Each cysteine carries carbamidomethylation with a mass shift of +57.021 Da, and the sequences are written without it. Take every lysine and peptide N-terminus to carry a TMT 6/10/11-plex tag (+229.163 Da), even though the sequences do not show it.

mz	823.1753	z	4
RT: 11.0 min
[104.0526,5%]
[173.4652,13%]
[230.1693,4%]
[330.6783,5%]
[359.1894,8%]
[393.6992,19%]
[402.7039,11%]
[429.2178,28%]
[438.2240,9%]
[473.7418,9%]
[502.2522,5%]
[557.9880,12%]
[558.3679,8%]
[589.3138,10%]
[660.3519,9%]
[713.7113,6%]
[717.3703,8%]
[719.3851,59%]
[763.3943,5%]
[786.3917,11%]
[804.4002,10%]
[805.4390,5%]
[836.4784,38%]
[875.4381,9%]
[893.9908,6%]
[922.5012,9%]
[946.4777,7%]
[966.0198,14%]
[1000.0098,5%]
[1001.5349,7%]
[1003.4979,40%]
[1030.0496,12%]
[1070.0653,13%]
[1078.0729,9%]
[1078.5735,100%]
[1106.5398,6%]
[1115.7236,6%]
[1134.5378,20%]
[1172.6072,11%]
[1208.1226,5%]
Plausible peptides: {"GGSSAAGSAAGMPGASGN[Deamidated]AQNQDKERPK": "95%"}
Theoretical neutral mass: 3288.6726 Da; Error: -0.1 ppm; Explained intensity: 76%; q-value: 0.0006; Protein match: Sm domain-containing protein (CTHT_0011670, G0S0Y4); Organism: Chaetomium thermophilum; Order not fixed by the main ion series: G1-A5, A19-D23, K24-K28
What each peak is: 1078.5735 -> y16 2+ | 719.3851 -> y16 3+ | 1003.4979 -> b11 | 836.4784 -> y10 2+ | 1134.5378 -> b12 | 966.0198 -> y13 2+ | 1070.0653 -> y16-NH3 2+ | 557.9880 -> y10 3+ | 1030.0496 -> y15 2+ | 786.3917 -> b8-H2O | 1172.6072 -> y18 2+ | 589.3138 -> b5 | 804.4002 -> b8 | 922.5012 -> y12 2+ | 875.4381 -> b9 | 660.3519 -> b6 | 558.3679 -> y5 2+ | 717.3703 -> b7 | 946.4777 -> b10 | 1001.5349 -> y14 2+ | 1115.7236 -> y5 | 893.9908 -> y11 2+ | 1106.5398 -> a12 | 104.0526 -> M immonium | 1208.1226 -> y19 2+ | 230.1693 -> cleaved tag

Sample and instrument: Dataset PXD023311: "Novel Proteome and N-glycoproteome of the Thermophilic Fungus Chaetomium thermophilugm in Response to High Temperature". Source organism: Thermochaetoides thermophila. Conditions of this sample: strain: CGMCC 3.17990; material: mycelium; medium: CCM medium; time: 3 days growth; temperature: 30, 50 and 55 °C mixed in one TMT set; fraction: 16. The digest was prepared with trypsin. Instrument: Q Exactive Plus (fragmentation by HCD).